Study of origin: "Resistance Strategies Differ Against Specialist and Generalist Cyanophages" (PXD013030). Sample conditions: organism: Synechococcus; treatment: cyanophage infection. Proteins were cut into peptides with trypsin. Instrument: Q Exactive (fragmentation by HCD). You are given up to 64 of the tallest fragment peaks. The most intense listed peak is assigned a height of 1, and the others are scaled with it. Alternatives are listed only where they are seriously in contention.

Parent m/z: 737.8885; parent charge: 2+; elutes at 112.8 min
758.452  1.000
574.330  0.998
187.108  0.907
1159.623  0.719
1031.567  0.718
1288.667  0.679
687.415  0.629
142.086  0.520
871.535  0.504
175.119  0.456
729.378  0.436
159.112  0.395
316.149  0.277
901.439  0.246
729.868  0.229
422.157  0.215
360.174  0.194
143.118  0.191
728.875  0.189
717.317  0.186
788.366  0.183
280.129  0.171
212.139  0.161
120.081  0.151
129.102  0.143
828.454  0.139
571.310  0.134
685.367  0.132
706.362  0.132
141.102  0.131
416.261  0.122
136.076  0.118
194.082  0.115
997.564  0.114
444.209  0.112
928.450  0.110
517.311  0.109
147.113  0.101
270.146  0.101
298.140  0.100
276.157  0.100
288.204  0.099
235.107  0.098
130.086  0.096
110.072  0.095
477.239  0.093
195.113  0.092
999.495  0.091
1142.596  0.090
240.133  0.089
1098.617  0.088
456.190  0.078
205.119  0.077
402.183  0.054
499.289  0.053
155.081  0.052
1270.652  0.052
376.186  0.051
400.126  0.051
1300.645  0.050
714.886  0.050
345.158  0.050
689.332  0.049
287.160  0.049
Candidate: K[Carboxymethyl]EQC[Carbamidomethyl]LALGTQLR
How sure: likely
Neutral mass: 1473.762 Da
Matched peaks: a1 (159.11), y1 (175.12), y2 (288.20), b2-H2O (298.14), b2 (316.15), C[Carbamidomethyl]LA internal (345.16), QC[Carbamidomethyl]L internal (402.18), y3 (416.26), b3 (444.21), y4 (517.31), y10-H2O++ (571.31), y5 (574.33), y6 (687.42), a5 (689.33), b5 (717.32), precursor-H2O++ (728.88), precursor-NH3++ (729.38), y7 (758.45), b6 (788.37), y8 (871.54), b7 (901.44), y9 (1031.57), y10-NH3 (1142.60), y10 (1159.62), y11-H2O (1270.65), y11 (1288.67), b11 (1300.65)